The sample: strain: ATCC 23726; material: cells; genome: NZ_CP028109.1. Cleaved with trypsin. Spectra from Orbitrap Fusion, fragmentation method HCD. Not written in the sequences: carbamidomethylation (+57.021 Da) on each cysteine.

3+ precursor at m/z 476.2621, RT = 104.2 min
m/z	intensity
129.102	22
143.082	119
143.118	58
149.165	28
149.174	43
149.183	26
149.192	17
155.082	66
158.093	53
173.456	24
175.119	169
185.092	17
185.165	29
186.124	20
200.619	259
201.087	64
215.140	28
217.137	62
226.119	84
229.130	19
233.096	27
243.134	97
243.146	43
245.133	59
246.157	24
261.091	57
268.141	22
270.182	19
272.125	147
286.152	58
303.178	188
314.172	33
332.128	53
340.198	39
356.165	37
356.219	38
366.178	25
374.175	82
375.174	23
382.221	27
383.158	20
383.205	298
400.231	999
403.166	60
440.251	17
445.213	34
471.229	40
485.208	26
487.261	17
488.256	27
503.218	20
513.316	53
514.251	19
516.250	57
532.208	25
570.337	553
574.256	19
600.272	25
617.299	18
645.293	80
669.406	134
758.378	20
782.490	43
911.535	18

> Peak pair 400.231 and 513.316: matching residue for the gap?
The two peaks differ by 113.085; this matches leucine or isoleucine (L/I), residue mass 113.084.

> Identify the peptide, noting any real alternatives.
AAEMLELVGIPGAR, 99%

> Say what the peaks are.
175.12: y(1); 246.16: y(2); 303.18: y(3); 400.23: y(4); 200.62: y(4)++; 513.32: y(5); 570.34: y(6); 669.41: y(7); 782.49: y(8); 911.54: y(9); 143.08: b(2); 272.13: b(3); 403.17: b(4); 516.25: b(5); 645.29: b(6); 758.38: b(7); 158.09: y(1)-NH3; 229.13: y(2)-NH3; 286.15: y(3)-NH3; 382.22: y(4)-H2O; 383.21: y(4)-NH3; 488.26: a(5); 617.30: a(6); 155.08: int PG; 201.09: int AE; 215.14: int LE-CO; 217.14: int ML-CO; 226.12: int PGA; 233.10: int EM-CO; 243.13: int LE; 245.13: int ML; 261.09: int EM; 270.18: int LVG; 332.13: int AEM; 356.17: int EML-H2O; 356.22: int LEL; 374.18: int EML; 445.21: int AEML; 487.26: int MLEL; 503.22: int EMLE

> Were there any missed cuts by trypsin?
Zero missed sites.